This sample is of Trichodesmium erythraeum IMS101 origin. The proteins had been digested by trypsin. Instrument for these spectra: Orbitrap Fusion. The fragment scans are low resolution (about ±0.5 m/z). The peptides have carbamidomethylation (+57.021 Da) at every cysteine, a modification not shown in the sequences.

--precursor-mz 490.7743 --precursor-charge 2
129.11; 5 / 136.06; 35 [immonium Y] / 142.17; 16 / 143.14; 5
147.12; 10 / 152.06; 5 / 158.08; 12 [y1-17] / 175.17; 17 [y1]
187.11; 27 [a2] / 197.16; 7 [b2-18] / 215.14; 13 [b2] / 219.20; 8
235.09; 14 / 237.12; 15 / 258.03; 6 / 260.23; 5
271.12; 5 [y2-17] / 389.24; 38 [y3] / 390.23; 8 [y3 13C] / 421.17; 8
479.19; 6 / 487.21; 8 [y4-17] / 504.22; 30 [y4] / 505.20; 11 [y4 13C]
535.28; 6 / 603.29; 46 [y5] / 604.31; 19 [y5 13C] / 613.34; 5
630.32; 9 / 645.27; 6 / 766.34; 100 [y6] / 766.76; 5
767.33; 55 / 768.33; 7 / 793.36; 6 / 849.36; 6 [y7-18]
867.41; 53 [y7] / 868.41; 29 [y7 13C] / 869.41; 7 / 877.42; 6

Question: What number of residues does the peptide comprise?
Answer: Its length is 8 residues.

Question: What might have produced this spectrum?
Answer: ITYVDTIR
Certainty: 0.99

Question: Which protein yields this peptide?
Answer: SPFH domain, Band 7 family protein (Tery_4181, Q10X38), residues 57 to 64.

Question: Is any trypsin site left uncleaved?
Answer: No missed sites.

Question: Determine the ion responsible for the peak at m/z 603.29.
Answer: The annotation at m/z 603.29 is y5, which stands for the last 5 residues (VDTIR), charge 1+.